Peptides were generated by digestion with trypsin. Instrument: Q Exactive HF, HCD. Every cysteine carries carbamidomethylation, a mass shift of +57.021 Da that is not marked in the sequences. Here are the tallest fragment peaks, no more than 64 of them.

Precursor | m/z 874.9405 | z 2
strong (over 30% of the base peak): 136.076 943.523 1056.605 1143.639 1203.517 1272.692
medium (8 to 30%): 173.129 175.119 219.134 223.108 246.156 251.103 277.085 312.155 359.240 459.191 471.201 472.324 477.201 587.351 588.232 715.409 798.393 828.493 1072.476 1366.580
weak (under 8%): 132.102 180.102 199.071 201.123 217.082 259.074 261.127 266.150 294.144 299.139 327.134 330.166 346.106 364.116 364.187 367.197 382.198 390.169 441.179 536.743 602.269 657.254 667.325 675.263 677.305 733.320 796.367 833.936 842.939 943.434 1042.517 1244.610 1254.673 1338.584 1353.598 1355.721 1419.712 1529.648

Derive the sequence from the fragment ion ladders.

The precursor appears at m/z 874.9405 with charge 2+; its neutral mass is 1747.866 Da.

y-ion series, C-terminus onward, starting at 19.018 (water plus a proton):
y1 175.119: +156.101 = R
y2 246.156: +71.037 = A
y3 359.240: +113.084 = L/I
y4 472.324: +113.084 = L/I
y5 587.351: +115.027 = D
y6 715.409: +128.058 = Q
y7 828.493: +113.084 = L/I
y8 943.523: +115.030 = D
y9 1056.605: +113.082 = L/I
y10 1143.639: +87.034 = S
y12 1419.712: +276.073 = possibly E + M(+15.99)
The whole peptide (MH+) lies 329.16 above the last y ion, matching a gap, not read here

b series from the N-terminal end, starting value H+ (1.007):
b2 217.082: +216.075 = possibly D + T, or E + S
b3 330.166: +113.084 = L/I
b4 477.201: +147.035 = M(+15.99)

Across the two ladders, b 477.201 to the complement of y 1143.639: 129.04 = E

The steps fix [216.075 Da]LM[Oxidation]ESLDLQDLLAR, where a mass stands for residues that they leave open. Mass does not tell L from I, so L stands for either.

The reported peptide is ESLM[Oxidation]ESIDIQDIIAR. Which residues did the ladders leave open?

- ES: calculated 216.075, observed 216.075
The whole peptide comes to 1747.866 Da, against 1747.866 measured.

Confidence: 0.99
Fragment assignments:
* 175.12 = y1
* 246.16 = y2
* 359.24 = y3
* 472.32 = y4
* 587.35 = y5
* 715.41 = y6
* 828.49 = y7
* 943.52 = y8
* 1056.61 = y9
* 1143.64 = y10
* 1419.71 = y12
* 217.08 = b2
* 330.17 = b3
* 477.20 = b4
* 1254.67 = y11-H2O
* 1355.72 = y12-CH4SO
* 199.07 = b2-H2O
* 312.16 = b3-H2O
* 459.19 = b4-H2O
* 588.23 = b5-H2O
* 675.26 = b6-H2O
* 842.94 = precursor-CH4SO^2+
* 173.13 = SL-CO internal
* 201.12 = SL internal
* 259.07 = M[Oxidation]E-H2O internal
* 261.13 = LM[Oxidation] internal
* 277.09 = M[Oxidation]E internal
* 346.11 = M[Oxidation]ES-H2O internal
* 364.12 = M[Oxidation]ES internal
* 390.17 = LM[Oxidation]E internal
Likely interfering peptide: MTTHPVEFEMYYSL (2+, m/z 874.39): y1 132.10, y2 219.13, y3 382.20, b4 471.20, b6 667.33, b7 796.37, b8 943.43, b9 1072.48, b10 1203.52, b11 1366.58, b12 1529.65